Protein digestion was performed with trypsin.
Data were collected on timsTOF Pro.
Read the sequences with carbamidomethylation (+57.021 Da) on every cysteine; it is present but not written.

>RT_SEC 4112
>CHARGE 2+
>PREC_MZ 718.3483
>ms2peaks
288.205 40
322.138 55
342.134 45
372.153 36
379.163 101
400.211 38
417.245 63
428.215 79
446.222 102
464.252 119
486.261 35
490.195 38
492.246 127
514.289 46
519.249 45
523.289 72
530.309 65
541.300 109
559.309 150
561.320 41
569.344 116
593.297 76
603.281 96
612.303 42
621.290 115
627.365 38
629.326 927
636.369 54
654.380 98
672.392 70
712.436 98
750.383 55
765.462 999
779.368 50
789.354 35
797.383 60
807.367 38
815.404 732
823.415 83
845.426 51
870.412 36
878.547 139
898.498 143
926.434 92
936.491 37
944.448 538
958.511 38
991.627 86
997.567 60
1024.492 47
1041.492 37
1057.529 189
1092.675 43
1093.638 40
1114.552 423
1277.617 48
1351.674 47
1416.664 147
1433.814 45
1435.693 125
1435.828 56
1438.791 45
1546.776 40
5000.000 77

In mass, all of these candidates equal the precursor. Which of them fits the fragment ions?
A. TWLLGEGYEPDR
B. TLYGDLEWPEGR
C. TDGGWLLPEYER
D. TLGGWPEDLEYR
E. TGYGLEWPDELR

TGYGLEWPDELR, option E.

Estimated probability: 99%
Ions assigned: y5 (629.326), y6 (815.404), y7 (944.448), y9 (1114.552), y8 (1057.529), b5 (492.246), prec (1435.693), a5 (464.252), b6 (621.290), b4 (379.163), b6-H2O (603.281), y7-H2O (926.434), a6 (593.297), y3 (417.245), b3 (322.138), a7 (779.368), y10 (1277.617), y5-NH3 (612.303), y2 (288.205), b7 (807.367), b7-H2O (789.354)